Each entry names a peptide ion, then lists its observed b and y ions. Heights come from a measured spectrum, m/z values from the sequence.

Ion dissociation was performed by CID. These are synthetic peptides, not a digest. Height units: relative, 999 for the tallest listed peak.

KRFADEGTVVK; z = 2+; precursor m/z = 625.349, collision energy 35
246.18	200	y2
252.16	10	y5++
285.20	60	b2
345.25	70	y3
402.70	30	b7++
409.72	20	y8++
432.27	20	b3
446.30	30	y4
453.23	110	b8++
503.32	839	y5
552.30	400	b10++
561.30	390	y10++
618.34	999	b5
632.36	440	y6
747.39	310	y7
804.40	50	b7
818.43	20	y8
905.45	90	b8
965.49	140	y9
1004.52	569	b9
1103.58	519	b10
1121.59	50	y10

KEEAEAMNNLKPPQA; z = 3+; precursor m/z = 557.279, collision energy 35
218.11	50	y2
229.62	20	b4++
258.14	20	b2
315.17	20	y3
327.20	20	y6++
329.66	20	b6++
384.22	40	y7++
387.19	30	b3
395.18	80	b7++
412.22	340	y4
441.25	110	y8++
452.20	140	b8++
458.22	50	b4
506.77	80	y9++
509.22	450	b9++
540.31	999	y5
542.28	120	y10++
565.76	340	b10++
587.27	120	b5
606.81	10	y11++
629.81	380	b11++
642.32	20	y12++
653.40	170	y6
658.30	160	b6
678.33	40	b12++
706.85	20	y13++
726.86	230	b13++
767.44	90	y7
771.37	30	y14++
789.34	420	b7
790.89	519	b14++
881.48	40	y8
903.39	50	b8
1017.43	70	b9
1130.51	60	b10

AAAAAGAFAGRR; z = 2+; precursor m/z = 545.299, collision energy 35
175.12	539	y1
214.12	619	b3
285.16	699	b4
331.22	40	y2
339.20	100	y6++
356.19	320	b5
367.71	160	y7++
388.24	220	y3
403.23	440	y8++
413.21	779	b6
438.74	719	y9++
458.24	80	b11++
459.28	340	y4
474.26	779	y10++
484.25	240	b7
509.78	779	y11++
606.35	300	y5
631.32	300	b8
677.38	180	y6
702.36	200	b9
734.41	519	y7
759.38	40	b10
805.44	360	y8
876.48	140	y9
915.48	999	b11
947.52	60	y10

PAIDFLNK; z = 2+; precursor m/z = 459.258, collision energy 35
147.11	20	y1
169.10	300	b2
261.16	80	y2
282.18	90	b3
374.24	40	y3
397.21	240	b4
521.31	280	y4
544.28	70	b5
636.34	420	y5
657.36	70	b6
749.42	999	y6
771.40	40	b7
820.46	360	y7

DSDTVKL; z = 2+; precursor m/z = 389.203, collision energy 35
132.10	322	y1
203.07	435	b2
260.20	370	y2
288.17	16	y5++
318.09	129	b3
323.66	129	b6++
331.69	48	y6++
359.27	242	y3
419.14	161	b4
460.31	435	y4
518.21	660	b5
575.34	999	y5
646.30	322	b6
662.37	16	y6

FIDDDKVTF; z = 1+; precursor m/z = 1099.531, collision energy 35
376.19	10	b3
491.21	30	b4
494.30	40	y4
606.24	140	b5
609.32	40	y5
724.35	40	y6
734.34	220	b6
833.40	999	b7
839.38	40	y7
934.45	380	b8
952.46	10	y8

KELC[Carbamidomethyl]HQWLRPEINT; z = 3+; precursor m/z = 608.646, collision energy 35
234.11	20	y2
334.66	10	b5++
398.69	100	b6++
491.73	80	b7++
514.78	10	y8++
531.26	60	b4
548.27	100	b8++
573.29	40	y5
578.81	30	y9++
626.32	110	b9++
647.34	10	y10++
668.32	110	b5
727.35	10	y11++
729.39	40	y6
739.37	140	b11++
783.90	30	y12++
796.38	609	b6
842.47	50	y7
848.42	150	y13++
852.94	999	b13++
1028.55	50	y8

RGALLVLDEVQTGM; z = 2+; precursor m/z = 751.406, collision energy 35
285.17	10	b3
308.13	180	y3
398.25	40	b4
419.76	60	b8++
436.19	170	y4
484.28	70	b9++
511.34	190	b5
533.82	110	b10++
535.25	100	y5
597.85	140	b11++
610.40	509	b6
648.37	999	b12++
664.30	70	y6
676.88	450	b13++
723.49	400	b7
779.32	120	y7
838.51	190	b8
892.41	320	y8
967.56	300	b9
991.48	120	y9
1066.63	789	b10
1104.56	40	y10
1194.68	729	b11
1217.64	10	y11
1295.73	30	b12
1352.75	20	b13

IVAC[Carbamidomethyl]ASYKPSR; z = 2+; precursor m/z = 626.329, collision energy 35
213.16	80	b2
262.15	30	y2
284.20	50	b3
359.20	300	y3
369.20	40	y6++
404.72	20	y7++
444.23	30	b4
447.23	30	b8++
484.73	260	y8++
487.30	190	y4
515.26	40	b5
520.25	999	y9++
569.79	220	y10++
602.30	60	b6
650.36	140	y5
737.39	300	y6
765.36	60	b7
808.43	260	y7
893.45	50	b8
968.46	150	y8
990.51	40	b9
1039.50	340	y9
1077.54	20	b10